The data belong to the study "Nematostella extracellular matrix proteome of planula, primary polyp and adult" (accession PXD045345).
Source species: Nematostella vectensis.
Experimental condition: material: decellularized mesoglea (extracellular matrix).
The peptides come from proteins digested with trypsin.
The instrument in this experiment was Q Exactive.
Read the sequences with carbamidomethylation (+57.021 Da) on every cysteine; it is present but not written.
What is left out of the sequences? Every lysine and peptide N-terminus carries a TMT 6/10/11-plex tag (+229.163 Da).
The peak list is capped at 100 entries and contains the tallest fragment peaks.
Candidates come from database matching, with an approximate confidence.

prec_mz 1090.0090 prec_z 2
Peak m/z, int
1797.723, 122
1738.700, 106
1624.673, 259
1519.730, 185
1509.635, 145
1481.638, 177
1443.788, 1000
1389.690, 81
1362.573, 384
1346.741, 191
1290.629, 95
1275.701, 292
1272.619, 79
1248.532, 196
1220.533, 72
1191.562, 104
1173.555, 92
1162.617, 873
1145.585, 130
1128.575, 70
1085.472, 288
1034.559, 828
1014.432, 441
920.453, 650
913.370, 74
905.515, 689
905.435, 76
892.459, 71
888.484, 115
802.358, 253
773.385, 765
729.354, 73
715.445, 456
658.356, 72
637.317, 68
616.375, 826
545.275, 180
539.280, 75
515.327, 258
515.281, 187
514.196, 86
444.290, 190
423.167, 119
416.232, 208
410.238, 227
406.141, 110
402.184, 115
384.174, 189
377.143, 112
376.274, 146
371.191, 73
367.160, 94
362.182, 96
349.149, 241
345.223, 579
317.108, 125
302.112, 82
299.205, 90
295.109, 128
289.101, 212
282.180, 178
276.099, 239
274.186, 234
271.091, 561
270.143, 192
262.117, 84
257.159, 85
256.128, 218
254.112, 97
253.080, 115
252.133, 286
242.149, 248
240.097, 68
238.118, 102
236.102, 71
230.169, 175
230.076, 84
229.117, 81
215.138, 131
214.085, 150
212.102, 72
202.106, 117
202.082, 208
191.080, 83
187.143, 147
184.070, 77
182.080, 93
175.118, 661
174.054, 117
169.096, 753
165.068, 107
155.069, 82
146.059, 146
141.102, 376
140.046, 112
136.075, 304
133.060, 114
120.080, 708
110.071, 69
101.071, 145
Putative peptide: ADELDFPSSVVEFM[+15.9949]QGY, 0.95
PTMs: oxidation on M14
Monoisotopic mass: 2178.0030 Da
Precursor error: +0.2 ppm
Bonds covered: 11 of 16
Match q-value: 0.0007
Precursor neutral mass: 2178.003 Da
Peptide ends: one end was not made by the enzyme
Peak labels:
182.080 y1
367.160 y3
514.196 y4
416.232 b2
545.275 b3
658.356 b4
773.385 b5
920.453 b6
1191.562 b9
1290.629 b10
1389.690 b11
349.149 y3-H2O
1173.555 b9-H2O
1272.619 b10-H2O
892.459 a6
101.071 imm(Q)
120.080 imm(F)
136.075 imm(Y)
230.169 cleaved tag